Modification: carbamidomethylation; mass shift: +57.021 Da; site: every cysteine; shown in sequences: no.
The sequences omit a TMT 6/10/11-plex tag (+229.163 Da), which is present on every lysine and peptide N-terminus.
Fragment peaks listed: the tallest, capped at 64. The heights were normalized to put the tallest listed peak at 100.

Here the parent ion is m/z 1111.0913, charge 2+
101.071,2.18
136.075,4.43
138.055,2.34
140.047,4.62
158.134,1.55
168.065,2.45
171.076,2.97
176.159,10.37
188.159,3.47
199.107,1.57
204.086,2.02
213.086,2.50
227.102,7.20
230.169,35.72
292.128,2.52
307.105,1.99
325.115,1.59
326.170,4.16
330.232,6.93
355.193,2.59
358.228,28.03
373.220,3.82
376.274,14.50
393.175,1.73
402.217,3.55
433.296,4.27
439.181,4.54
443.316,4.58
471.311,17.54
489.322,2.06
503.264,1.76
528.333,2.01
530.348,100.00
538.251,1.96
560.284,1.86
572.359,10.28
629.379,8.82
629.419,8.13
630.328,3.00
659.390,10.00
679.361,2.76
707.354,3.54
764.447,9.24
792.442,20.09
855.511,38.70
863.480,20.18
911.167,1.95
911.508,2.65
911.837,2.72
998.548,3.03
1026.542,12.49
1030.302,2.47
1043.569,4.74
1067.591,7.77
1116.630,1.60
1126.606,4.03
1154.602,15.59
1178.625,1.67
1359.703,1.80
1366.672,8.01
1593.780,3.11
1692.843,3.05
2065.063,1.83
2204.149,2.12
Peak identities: y1 +K = 376.274 | y2 +G = 433.296 | y3 +P = 530.348 | y4 +V = 629.419 | y6 +PE = 855.511 | y8 +PD = 1067.591 | b1 +Q = 358.228 | b2 +I = 471.311 | b3 +T = 572.359 | b4 +G = 629.379 | b5 +Y = 792.442 | b6 +A = 863.480 | b7 +Y = 1026.542 | b8 +Q = 1154.602 | b10 +PD = 1366.672 | y9-NH3 = 1178.625 | a1 = 330.232 | a2 = 443.316 | a5 = 764.447 | a7 = 998.548 | a8 = 1126.606 | internal PE-CO = 199.107 | internal PD = 213.086 | internal PE = 227.102 | internal YQ = 292.128 | internal PEV = 326.170 | internal TGYA = 393.175 | internal PDPE = 439.181 | internal PDPEV = 538.251 | immonium Q = 101.071 | immonium Y = 136.075 | intact tag = 230.169
Sequences that fit:
1) QITGYAYQPDPEVPGK (prob. 90%)
Modifications: only the fixed ones; Elemental formula: C96[13C]8H159N21[15N]2O30; Mass error: -6.8 ppm; Intensity explained: 81%; Cleavages seen: 13 of 15; Source protein: Lipocalin/cytosolic fatty-acid binding domain-containing protein (NEMVEDRAFT_v1g170611, A7SH61); Location: 83-98; Organism: Nematostella vectensis; Order taken from the database: P9-D10, P11-E12

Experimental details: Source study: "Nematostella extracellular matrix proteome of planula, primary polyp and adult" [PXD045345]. Sample source (organism): Nematostella vectensis. Experimental condition: material: decellularized mesoglea (extracellular matrix). The peptides result from digestion with trypsin. Instrument for these spectra: Q Exactive.